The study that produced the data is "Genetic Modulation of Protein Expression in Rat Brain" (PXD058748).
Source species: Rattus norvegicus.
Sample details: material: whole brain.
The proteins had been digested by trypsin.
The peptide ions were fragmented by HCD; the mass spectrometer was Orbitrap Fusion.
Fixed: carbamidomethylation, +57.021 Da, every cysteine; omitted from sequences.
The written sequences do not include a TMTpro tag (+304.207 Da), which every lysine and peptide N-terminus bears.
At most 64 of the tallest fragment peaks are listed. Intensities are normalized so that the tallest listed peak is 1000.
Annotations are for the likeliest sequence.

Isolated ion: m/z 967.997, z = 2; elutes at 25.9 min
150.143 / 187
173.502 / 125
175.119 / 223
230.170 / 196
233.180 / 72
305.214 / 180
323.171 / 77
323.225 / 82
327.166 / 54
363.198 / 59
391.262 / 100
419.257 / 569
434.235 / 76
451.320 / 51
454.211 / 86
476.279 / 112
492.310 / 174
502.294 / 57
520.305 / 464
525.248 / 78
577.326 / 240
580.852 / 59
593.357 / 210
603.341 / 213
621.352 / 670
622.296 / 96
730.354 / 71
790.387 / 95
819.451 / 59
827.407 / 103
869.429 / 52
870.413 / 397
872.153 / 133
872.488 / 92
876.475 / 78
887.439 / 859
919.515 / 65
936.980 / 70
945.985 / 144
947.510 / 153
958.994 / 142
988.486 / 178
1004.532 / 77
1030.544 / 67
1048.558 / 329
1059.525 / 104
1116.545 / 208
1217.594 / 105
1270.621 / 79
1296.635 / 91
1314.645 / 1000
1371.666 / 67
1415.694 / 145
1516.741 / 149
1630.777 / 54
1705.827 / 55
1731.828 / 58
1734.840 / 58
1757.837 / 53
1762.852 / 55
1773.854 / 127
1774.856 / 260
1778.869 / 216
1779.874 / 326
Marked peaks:
175.119 y1
305.214 cleaved tag
323.171 int(PPAG)
327.166 int(PTGA)
363.198 y3
391.262 a1
419.257 b1
434.235 y4
454.211 int(PPAGM)
492.310 a2
502.294 b2-H2O
520.305 b2
525.248 int(PPAGMA)
593.357 a3
603.341 b3-H2O
621.352 b3
622.296 y6
790.387 y8
819.451 b5
869.429 y9-H2O
870.413 y9-NH3
876.475 b6
887.439 y9
919.515 a7
947.510 b7
958.994 parent-H2O^2
988.486 y10
1030.544 b8-H2O
1048.558 b8
1059.525 y11
1116.545 y12
1217.594 y13
1296.635 y14-H2O
1314.645 y14
1415.694 y15
1516.741 y16
Proposed peptide: NTTPTGATPPAGMASTR - 99%
Formula: C74[13C]7H136N22[15N]2O28S | Explained intensity: 70% | Protein match: Microtubule-associated protein 4 (Map4, Q5M7W5) | Protein positions: 846-862 | Species: Rattus norvegicus | Precursor neutral mass: 1933.979 Da